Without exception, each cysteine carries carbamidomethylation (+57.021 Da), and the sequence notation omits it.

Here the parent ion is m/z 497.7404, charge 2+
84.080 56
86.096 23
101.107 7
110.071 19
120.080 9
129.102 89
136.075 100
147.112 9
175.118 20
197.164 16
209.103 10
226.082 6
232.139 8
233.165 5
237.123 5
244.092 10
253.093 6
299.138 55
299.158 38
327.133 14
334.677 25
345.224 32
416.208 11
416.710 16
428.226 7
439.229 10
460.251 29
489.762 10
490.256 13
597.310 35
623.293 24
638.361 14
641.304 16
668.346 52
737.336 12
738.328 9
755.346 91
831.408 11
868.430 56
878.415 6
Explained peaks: 175.118: y1 +R | 232.139: y2 +G | 345.224: y3 +L | 460.251: y4 +D | 597.310: y5 +H | 299.158: y5++ | 668.346: y6 +A | 334.677: y6++ | 831.408: y7 +Y | 416.208: y7++ | 327.133: b2 +YY | 299.138: a2 | 209.103: internal AH | 253.093: internal HD | 86.096: immonium L/I | 110.071: immonium H | 136.075: immonium Y
Best candidate: YYAHDLGR
Est. probability: 99%
Modified residues: none

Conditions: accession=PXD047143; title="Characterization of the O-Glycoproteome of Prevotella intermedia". The sample derives from Prevotella intermedia ATCC 25611 = DSM 20706. Recorded for this sample: strain: ATCC 25611. Proteins were subjected to digestion with trypsin. The instrument was Orbitrap Fusion Lumos.